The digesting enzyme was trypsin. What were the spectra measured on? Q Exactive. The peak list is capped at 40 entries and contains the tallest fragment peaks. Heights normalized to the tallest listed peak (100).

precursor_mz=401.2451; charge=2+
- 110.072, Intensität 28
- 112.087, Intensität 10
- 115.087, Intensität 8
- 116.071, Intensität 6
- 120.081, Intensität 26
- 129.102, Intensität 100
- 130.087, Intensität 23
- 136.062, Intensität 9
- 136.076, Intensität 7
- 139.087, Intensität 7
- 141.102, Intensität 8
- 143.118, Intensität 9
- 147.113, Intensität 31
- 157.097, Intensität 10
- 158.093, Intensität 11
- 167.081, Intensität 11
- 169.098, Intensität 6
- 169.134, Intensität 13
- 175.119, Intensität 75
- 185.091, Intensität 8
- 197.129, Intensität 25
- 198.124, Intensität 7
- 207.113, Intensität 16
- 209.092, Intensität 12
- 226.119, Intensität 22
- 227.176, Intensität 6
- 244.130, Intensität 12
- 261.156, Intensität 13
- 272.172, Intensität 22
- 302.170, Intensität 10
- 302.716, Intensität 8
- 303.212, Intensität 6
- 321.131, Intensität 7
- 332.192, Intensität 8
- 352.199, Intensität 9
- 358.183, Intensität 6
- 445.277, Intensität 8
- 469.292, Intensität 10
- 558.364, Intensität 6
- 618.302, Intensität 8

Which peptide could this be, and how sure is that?
DKILANK - confident, 99%

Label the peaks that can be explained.
m/z 129.102: y1-H2O
m/z 130.087: y1-NH3
m/z 147.113: y1
m/z 226.119: b2-H2O
m/z 244.130: b2
m/z 261.156: y2
m/z 332.192: y3
m/z 445.277: y4
m/z 558.364: y5

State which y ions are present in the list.
y1, y2, y3, y4 and y5.

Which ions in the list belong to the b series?
b2.

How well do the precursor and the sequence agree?
Calc. m/z 401.2451, error +0.1 ppm.

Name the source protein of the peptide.
Large ribosomal subunit protein uL10 (p0, Q96TJ5), residues 98 to 104.